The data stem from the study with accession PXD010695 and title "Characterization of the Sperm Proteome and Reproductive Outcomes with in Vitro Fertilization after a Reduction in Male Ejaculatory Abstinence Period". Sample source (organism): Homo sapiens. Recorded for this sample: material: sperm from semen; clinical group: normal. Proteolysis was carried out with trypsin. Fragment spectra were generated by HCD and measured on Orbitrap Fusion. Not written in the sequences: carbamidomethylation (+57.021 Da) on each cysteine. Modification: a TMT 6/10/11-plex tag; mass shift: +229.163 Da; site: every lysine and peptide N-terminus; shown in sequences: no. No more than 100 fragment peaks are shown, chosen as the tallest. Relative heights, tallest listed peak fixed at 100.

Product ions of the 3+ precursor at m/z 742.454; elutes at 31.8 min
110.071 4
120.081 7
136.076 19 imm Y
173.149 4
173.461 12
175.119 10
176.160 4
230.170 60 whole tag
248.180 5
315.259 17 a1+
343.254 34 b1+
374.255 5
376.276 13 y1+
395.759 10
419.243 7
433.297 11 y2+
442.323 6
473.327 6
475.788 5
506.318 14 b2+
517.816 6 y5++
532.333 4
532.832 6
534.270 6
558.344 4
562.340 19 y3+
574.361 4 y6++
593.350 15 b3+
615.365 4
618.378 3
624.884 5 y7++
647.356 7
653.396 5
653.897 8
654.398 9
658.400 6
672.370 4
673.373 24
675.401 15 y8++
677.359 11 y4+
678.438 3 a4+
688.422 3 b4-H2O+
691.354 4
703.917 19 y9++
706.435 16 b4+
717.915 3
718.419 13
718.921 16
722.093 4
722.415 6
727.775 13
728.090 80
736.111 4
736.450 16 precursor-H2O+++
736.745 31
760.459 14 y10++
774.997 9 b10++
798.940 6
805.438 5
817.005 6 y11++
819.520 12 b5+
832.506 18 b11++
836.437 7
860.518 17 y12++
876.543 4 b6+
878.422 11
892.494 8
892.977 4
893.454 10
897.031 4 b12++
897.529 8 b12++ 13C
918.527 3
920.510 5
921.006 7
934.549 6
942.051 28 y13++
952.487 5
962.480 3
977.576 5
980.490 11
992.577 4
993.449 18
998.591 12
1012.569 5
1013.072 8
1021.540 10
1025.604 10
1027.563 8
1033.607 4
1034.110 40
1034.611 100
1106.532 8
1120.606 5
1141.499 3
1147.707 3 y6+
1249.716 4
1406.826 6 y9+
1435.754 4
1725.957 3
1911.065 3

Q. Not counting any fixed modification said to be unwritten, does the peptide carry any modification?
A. No, none.

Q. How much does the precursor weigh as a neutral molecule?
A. 2224.340 Da. Working: subtract the proton mass 1.00728 from the m/z, then multiply by 3.

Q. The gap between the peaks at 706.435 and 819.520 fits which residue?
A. Gap: 113.085 | Match: leucine or isoleucine (L/I) | Residue mass: 113.084

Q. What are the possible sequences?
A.
* LYSILGTTLKDEGK	99%

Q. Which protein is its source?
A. WD repeat-containing protein 1 (WDR1, O75083), residues 471 to 484.

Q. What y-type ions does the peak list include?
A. y1, y2, y3, y4, y5, y6, y7, y8, y9, y10, y11, y12 and y13.

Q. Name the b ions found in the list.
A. b1, b2, b3, b4, b5, b6, b10, b11 and b12.